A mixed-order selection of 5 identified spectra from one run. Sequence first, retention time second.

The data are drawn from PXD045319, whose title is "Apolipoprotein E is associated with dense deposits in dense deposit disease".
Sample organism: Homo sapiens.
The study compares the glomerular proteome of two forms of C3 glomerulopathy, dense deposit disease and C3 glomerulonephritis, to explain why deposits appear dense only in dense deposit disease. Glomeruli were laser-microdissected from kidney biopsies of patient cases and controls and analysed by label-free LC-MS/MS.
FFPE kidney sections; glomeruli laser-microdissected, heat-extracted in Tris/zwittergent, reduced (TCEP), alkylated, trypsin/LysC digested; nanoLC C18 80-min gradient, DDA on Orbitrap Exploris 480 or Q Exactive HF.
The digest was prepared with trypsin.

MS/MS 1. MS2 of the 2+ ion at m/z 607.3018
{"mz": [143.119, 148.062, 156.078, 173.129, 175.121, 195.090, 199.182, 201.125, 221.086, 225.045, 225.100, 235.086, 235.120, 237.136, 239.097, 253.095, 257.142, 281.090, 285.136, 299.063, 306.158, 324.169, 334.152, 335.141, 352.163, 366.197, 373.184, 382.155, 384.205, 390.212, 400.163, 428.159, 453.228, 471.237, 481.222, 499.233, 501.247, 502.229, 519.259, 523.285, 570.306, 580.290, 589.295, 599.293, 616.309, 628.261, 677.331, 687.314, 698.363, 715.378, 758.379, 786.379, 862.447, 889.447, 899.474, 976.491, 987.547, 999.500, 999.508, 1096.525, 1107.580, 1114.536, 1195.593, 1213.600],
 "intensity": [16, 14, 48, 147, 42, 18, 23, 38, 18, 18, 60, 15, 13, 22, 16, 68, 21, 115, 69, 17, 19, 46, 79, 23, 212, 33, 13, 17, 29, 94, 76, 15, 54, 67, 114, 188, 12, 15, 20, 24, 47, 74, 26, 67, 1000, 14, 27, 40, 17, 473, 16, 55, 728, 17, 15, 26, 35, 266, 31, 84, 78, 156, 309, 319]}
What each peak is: {"175.121": "y1", "390.212": "y4", "519.259": "y5", "616.309": "y6", "715.378": "y7", "862.447": "y8", "999.500": "y9", "1114.536": "y10", "352.163": "b3", "499.233": "b4", "373.184": "y4-17", "501.247": "y5-18", "502.229": "y5-17", "1096.525": "y10-18", "334.152": "b3-18", "335.141": "b3-17", "481.222": "b4-18", "580.290": "b5-18", "324.169": "a3", "471.237": "a4", "1213.600": "precursor", "225.100": "int N(deam)H-28", "253.095": "int N(deam)H", "257.142": "int HF-28", "285.136": "int HF", "384.205": "int HFV", "400.163": "int N(deam)HF"}
Match: VN(deam)HFVPEAGSR
Match confidence: high
Also possible: n/a
RT (min): 28.1

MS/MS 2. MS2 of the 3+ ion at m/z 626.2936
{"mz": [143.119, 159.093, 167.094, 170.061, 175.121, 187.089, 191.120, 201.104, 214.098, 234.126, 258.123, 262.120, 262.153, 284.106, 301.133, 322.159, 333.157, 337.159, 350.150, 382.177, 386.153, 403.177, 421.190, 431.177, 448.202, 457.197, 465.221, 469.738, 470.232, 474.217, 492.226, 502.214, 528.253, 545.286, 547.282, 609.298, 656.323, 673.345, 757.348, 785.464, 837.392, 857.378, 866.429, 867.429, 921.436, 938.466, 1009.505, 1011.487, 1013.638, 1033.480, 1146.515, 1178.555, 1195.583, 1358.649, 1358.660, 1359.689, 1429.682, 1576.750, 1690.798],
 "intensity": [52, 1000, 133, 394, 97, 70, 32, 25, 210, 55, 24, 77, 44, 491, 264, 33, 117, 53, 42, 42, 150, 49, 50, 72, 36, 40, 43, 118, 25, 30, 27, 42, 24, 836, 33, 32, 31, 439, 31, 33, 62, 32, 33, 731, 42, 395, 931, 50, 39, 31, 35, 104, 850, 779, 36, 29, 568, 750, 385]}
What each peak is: {"175.121": "y1", "262.153": "y2", "545.286": "y4", "673.345": "y5", "867.429": "y6", "938.466": "y7", "469.738": "y7^2", "1009.505": "y8", "1195.583": "y9", "1358.649": "y10", "1429.682": "y11", "1576.750": "y12", "1690.798": "y13", "301.133": "b2", "448.202": "b3", "656.323": "y5-17", "921.436": "y7-17", "1178.555": "y9-17", "837.392": "y13-17^2", "284.106": "b2-17", "431.177": "b3-17", "502.214": "b4-17", "234.126": "int NF-28", "258.123": "int WA", "262.120": "int NF", "322.159": "int YW-28", "333.157": "int NFA", "350.150": "int YW", "382.177": "int FAY", "421.190": "int AYW", "465.221": "int AAH(cam)Q", "492.226": "int AYWA", "159.093": "immonium W"}
Match: WNFAYWAAH(cam)QPWSR
Match confidence: fairly high
Also possible: n/a
RT (min): 66.8

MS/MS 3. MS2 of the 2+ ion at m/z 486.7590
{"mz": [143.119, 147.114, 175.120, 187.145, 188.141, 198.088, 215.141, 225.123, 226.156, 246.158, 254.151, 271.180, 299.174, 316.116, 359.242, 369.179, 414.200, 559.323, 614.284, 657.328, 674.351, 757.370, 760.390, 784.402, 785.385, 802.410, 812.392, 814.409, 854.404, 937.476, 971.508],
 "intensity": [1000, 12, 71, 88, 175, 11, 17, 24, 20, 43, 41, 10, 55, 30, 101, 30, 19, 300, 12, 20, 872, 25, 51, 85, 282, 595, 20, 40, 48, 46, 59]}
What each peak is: {"175.120": "y1", "246.158": "y2", "359.242": "y3", "559.323": "y5", "674.351": "y6", "802.410": "y7", "299.174": "b2", "414.200": "b3", "614.284": "b5", "657.328": "y6-17", "784.402": "y7-18", "785.385": "y7-17", "143.119": "a1", "271.180": "a2", "316.116": "int DAE"}
Match: (cam)-LQDAEIAR
Match confidence: fairly high
Also possible: n/a
RT (min): 26.6

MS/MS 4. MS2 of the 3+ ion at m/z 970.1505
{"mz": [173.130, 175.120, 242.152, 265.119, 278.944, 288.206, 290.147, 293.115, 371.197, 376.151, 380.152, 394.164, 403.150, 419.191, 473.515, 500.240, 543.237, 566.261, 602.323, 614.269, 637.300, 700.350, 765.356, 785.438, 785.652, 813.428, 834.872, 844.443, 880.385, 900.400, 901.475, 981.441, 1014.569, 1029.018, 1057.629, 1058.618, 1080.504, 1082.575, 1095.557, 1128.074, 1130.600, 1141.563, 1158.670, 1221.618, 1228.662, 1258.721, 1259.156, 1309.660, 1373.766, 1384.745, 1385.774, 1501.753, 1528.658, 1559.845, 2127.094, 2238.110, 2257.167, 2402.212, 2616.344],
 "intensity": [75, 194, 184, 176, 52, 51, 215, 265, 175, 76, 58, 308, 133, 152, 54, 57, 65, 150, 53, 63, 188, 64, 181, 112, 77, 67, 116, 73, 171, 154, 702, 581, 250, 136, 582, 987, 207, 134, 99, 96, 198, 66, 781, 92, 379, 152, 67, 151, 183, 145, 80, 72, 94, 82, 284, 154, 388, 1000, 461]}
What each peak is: {"175.120": "y1", "288.206": "y2", "602.323": "y5", "844.443": "y7", "901.475": "y8", "1014.569": "y9", "1228.662": "y11", "1384.745": "y13", "2127.094": "y20", "1128.074": "y21^2", "2402.212": "y22", "2616.344": "y24", "293.115": "b2", "394.164": "b3", "2238.110": "y21-17", "376.151": "b3-18", "765.356": "b6-17", "265.119": "a2", "371.197": "int ELQ", "500.240": "int ELQE"}
Match: YETLFQALDRN(deam)GDGVVDIGELQEGLR
Match confidence: fairly high
Also possible: n/a
RT (min): 76.4

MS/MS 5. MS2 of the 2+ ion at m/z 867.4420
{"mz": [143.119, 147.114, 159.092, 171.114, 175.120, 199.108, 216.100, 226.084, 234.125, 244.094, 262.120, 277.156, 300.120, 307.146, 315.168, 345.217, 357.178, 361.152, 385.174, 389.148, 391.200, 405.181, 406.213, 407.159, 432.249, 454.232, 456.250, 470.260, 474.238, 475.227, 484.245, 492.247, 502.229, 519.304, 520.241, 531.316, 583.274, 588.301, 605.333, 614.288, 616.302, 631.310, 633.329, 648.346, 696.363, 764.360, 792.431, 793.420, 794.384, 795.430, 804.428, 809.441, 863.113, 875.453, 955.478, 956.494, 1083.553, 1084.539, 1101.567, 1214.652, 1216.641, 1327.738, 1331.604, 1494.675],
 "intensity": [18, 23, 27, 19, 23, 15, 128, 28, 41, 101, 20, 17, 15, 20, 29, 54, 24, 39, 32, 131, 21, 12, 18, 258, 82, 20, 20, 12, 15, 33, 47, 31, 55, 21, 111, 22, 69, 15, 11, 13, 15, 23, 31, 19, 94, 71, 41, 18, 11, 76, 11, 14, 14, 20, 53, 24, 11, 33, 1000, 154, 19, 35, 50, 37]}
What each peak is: {"147.114": "y1", "307.146": "y2", "406.213": "y3", "519.304": "y4", "648.346": "y5", "804.428": "y6", "1101.567": "y9", "1214.652": "y10", "1327.738": "y11", "244.094": "b2", "407.159": "b3", "520.241": "b4", "633.329": "b5", "631.310": "y5-17", "1083.553": "y9-18", "1084.539": "y9-17", "226.084": "b2-18", "389.148": "b3-18", "502.229": "b4-18", "616.302": "b5-17", "216.100": "a2", "492.247": "a4", "605.333": "a5", "277.156": "int YL", "357.178": "int EAK(fo)", "391.200": "int NYL", "454.232": "int PEAK(fo)", "470.260": "int AK(fo)EI", "583.274": "int PEAK(fo)E", "696.363": "int PEAK(fo)EI"}
Match: ENYLLPEAK(fo)EIVC(cam)K
Match confidence: fairly high
Also possible: n/a
RT (min): 61.9